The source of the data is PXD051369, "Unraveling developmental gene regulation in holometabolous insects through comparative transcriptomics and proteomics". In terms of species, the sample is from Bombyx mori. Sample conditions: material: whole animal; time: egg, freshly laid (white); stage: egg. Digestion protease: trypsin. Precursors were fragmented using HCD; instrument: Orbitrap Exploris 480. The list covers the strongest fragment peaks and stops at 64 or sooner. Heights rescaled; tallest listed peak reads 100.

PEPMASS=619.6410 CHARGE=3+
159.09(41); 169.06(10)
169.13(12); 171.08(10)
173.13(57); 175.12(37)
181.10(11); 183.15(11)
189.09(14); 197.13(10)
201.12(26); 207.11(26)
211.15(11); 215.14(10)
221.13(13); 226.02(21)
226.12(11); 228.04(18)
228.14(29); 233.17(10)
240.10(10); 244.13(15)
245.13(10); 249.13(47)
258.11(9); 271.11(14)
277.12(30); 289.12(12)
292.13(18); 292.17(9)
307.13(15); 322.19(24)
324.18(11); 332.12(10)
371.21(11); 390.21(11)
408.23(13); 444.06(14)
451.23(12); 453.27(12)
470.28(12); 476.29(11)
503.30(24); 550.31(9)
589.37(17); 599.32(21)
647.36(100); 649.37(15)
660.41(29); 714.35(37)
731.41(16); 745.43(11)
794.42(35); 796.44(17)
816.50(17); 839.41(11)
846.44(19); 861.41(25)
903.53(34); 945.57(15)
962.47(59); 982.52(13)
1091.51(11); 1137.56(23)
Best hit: FSEDKIYQDLDLTNR (0.90)
Molecular formula: C81H125N21O29
Monoisotopic mass: 1855.8952 Da
Mass error: +3.2 ppm
Matched intensity: 12%
Bond coverage: 6 of 14
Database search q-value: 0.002
Neutral mass: 1855.901 Da
Residues whose order the peaks leave open: F1-I6, Y7-Q8, L10-D11, T13-N14
Assignments: 175.12 [y(1)+]; 390.21 [y(3)+]; 503.30 [y(4)+]; 731.41 [y(6)+]; 846.44 [y(7)+]; 1137.56 [y(9)+]; 207.11 [a(2)+]